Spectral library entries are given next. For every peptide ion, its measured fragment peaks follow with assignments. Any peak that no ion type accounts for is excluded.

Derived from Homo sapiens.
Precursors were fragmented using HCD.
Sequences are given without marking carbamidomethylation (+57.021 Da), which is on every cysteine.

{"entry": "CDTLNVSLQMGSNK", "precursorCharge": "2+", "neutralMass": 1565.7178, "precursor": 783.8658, "ions": [[129.102, 93, "y1-H2O"], [133.043, 242, "a1"], [248.071, 84, "a2"], [261.156, 79, "y2"], [276.065, 687, "b2"], [329.184, 107, "internal TLN"], [348.191, 90, "y3"], [349.120, 89, "a3"], [359.102, 344, "b3-H2O"], [377.112, 854, "b3"], [405.208, 239, "y4"], [428.253, 70, "internal TLNV"], [472.186, 138, "b4-H2O"], [490.193, 119, "b4"], [536.250, 319, "y5"], [587.211, 120, "b5-NH3"], [604.234, 150, "b5"], [664.310, 260, "y6"], [703.305, 154, "b6"], [777.390, 245, "y7"], [864.424, 1000, "y8"], [963.490, 440, "y9"], [1077.534, 766, "y10"], [1190.620, 336, "y11"]]}
Probability: 99%

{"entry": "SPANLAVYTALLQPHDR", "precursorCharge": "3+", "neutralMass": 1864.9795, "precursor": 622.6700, "ions": [[136.076, 152, "imm(Y)"], [143.119, 58, "internal AV-CO"], [157.098, 92, "a2"], [169.098, 61, "internal PA"], [171.114, 77, "internal AV"], [175.120, 307, "y1"], [185.093, 85, "b2"], [235.121, 98, "internal PH"], [238.120, 56, "b3-H2O"], [242.151, 52, "internal LQ"], [256.131, 63, "b3"], [283.141, 76, "internal PAN"], [290.147, 83, "y2"], [299.172, 62, "internal ANL"], [318.148, 71, "y5-NH3^2"], [370.174, 62, "b4"], [427.206, 78, "y3"], [466.232, 57, "b5-NH3"], [483.259, 60, "b5"], [507.233, 87, "y4-NH3"], [524.260, 1000, "y4"], [537.270, 64, "b6-NH3"], [554.296, 66, "b6"], [634.308, 100, "y5-H2O"], [635.291, 210, "y5-NH3"], [652.320, 192, "y5"], [653.369, 108, "b7"], [765.404, 411, "y6"], [878.488, 174, "y7"], [899.465, 76, "b9-H2O"], [949.528, 139, "y8"], [1050.576, 94, "y9"], [1213.641, 63, "y10"]]}
Probability: 99%

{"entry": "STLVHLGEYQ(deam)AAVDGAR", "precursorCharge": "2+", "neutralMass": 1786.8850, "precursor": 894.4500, "ions": [[110.071, 343, "imm(H)"], [171.077, 36, "b2-H2O"], [175.119, 139, "y1"], [189.087, 83, "b2"], [223.156, 138, "internal HL-CO"], [237.135, 96, "internal VH"], [251.151, 200, "internal HL"], [284.161, 500, "b3-H2O"], [302.172, 202, "b3"], [303.178, 695, "y3"], [350.219, 99, "internal LVH"], [373.245, 52, "a4"], [401.179, 37, "y4-NH3"], [401.240, 77, "b4"], [418.205, 48, "y4"], [437.215, 42, "internal HLGE"], [510.304, 205, "a5"], [520.289, 48, "b5-H2O"], [538.299, 305, "b5"], [588.311, 44, "y6"], [623.388, 57, "a6"], [651.383, 153, "b6"], [659.348, 134, "y7"], [685.330, 34, "y13-H2O^2"], [694.335, 286, "y13^2"], [743.869, 41, "y14^2"], [788.390, 87, "y8"], [837.448, 40, "b8"], [885.946, 34, "prec-NH3^2"], [951.454, 164, "y9"], [1080.497, 86, "y10"], [1119.509, 32, "y11-H2O"], [1137.519, 1000, "y11"], [1250.604, 625, "y12"], [1387.662, 411, "y13"], [1486.732, 71, "y14"]]}
Probability: 99%

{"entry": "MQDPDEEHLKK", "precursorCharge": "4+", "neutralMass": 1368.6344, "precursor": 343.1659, "ions": [[102.054, 238, "imm(E)"], [104.052, 444, "imm(M)"], [110.071, 356, "imm(H)"], [129.102, 667, "y1-H2O"], [130.086, 325, "y1-NH3"], [147.112, 552, "y1"], [213.086, 87, "internal DP"], [242.184, 78, "internal LK"], [243.077, 93, "b2-NH3"], [244.092, 299, "internal QD"], [260.105, 266, "b2"], [263.178, 124, "y4^2"], [275.206, 190, "y2"], [318.693, 235, "y5-H2O^2"], [332.510, 103, "y8^3"], [358.105, 160, "b3-NH3"], [375.132, 1000, "b3"], [383.215, 731, "y6-H2O^2"], [388.289, 104, "y3"], [392.221, 319, "y6^2"], [440.728, 287, "y7-H2O^2"], [449.733, 340, "y7^2"], [472.182, 134, "b4"], [489.252, 114, "y8-H2O^2"], [498.260, 124, "y8^2"], [525.353, 157, "y4"]]}
Probability: 99%